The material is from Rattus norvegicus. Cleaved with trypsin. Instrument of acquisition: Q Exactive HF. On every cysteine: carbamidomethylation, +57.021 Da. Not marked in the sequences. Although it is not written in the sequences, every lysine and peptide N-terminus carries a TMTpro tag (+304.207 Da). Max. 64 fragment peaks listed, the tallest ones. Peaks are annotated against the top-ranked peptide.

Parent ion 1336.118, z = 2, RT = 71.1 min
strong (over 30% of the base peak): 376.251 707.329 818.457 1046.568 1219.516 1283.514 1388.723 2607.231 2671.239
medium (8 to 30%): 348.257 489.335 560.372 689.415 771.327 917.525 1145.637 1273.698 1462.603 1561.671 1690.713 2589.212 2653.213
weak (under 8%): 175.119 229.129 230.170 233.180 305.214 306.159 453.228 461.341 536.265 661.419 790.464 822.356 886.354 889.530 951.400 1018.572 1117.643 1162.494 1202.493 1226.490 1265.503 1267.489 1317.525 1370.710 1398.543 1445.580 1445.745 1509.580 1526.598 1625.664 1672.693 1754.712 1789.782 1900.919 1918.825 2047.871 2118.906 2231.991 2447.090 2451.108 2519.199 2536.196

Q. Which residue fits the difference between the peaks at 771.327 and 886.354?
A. Gap: 115.027 | Match: aspartate (D) | Residue mass: 115.027

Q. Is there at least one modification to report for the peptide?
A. Yes, namely oxidation on M18.

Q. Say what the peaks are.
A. 1219.516 [y11-64], 707.329 [y6-64], 1046.568 [b7], 818.457 [b5], 1283.514 [y11], 376.251 [b1], 2671.239 [prec], 1388.723 [b10], 917.525 [b6], 489.335 [b2], 1145.637 [b8], 689.415 [b4], 771.327 [y6], 560.372 [b3], 1462.603 [y13-64], 1561.671 [y14-64], 1690.713 [y15-64], 1273.698 [b9], 348.257 [a1], 1162.494 [y10-64], 822.356 [y7-64], 175.119 [y1], 305.214 [tag ion], 1789.782 [y16-64], 1526.598 [y13], 1918.825 [y17-64], 790.464 [a5], 2118.906 [y19-64], 1398.543 [y12], 1900.919 [b15], 886.354 [y7], 453.228 [y3], 1625.664 [y14], 1265.503 [y11-18], 461.341 [a2], 1754.712 [y15], 889.530 [a6], 661.419 [a4], 1370.710 [b10-18], 1226.490 [y10], 1445.745 [b11], 1018.572 [a7], 2047.871 [y18-64], 1509.580 [y13-17], 1117.643 [a8], 306.159 [y2], 951.400 [y8-64], 2231.991 [y20-64], 536.265 [y4-64]

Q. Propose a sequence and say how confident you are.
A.
1) ALAEEVEVQDGPNEDGNM(ox)FMR (99%)

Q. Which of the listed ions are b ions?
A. b1, b2, b3, b4, b5, b6, b7, b8, b9, b10, b11 and b15.

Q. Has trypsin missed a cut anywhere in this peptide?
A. The peptide contains none.

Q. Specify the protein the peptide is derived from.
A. Cytochrome c-1 (Cyc1, D3ZFQ8), residues 148 to 168.

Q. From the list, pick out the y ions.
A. y1, y2, y3, y6, y7, y10, y11, y12, y13, y14 and y15.